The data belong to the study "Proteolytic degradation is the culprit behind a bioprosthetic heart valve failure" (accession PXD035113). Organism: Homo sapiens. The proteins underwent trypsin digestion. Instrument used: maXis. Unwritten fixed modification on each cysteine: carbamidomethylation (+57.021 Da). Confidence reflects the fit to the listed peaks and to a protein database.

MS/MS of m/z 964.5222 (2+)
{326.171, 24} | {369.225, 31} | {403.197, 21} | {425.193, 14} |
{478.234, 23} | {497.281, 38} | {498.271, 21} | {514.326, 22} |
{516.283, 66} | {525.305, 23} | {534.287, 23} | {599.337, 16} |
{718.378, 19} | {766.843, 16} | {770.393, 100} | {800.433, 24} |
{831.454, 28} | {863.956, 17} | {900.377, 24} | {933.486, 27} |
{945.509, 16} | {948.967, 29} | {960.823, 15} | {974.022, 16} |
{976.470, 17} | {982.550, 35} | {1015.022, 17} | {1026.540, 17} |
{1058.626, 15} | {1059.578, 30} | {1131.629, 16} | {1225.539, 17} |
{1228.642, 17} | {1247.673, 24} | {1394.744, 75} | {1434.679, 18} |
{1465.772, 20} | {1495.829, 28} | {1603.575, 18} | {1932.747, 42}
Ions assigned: 369.225: y3 +PPR, 497.281: y4 +Q, 770.393: y6 +SW, 982.550: y8 +LV, 1394.744: y12, 534.287: b5, 1059.578: b10, 516.283: b5-H2O, 1228.642: b12-NH3
Candidates, best first:
1. FLATTPN(deam)SLLVSWQPPR, probability 0.75
2. another sequence or form, probability 0.25
Neutral mass: 1927.030 Da